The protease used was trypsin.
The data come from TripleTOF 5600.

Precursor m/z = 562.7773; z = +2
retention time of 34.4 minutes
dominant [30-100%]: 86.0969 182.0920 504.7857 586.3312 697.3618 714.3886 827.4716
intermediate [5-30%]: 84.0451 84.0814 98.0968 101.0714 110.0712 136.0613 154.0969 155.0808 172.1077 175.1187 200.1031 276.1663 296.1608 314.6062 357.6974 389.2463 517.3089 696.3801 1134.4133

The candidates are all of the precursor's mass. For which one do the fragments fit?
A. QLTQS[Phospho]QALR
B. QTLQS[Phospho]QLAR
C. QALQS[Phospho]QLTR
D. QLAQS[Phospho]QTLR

Answer C: QALQS[Phospho]QLTR.

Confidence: high
Annotation:
ion	m/z
Q-NH3 immonium	84.0451
L/I immonium	86.0969
a1+	101.0714
a2+	172.1077
y1+	175.1187
b2-H2O+	182.0920
b2+	200.1031
y2+	276.1663
b3-NH3+	296.1608
y6-H3PO4++	357.6974
y3+	389.2463
y4+	517.3089
y5-H3PO4+	586.3312
y6-H3PO4+	714.3886
y7-H3PO4+	827.4716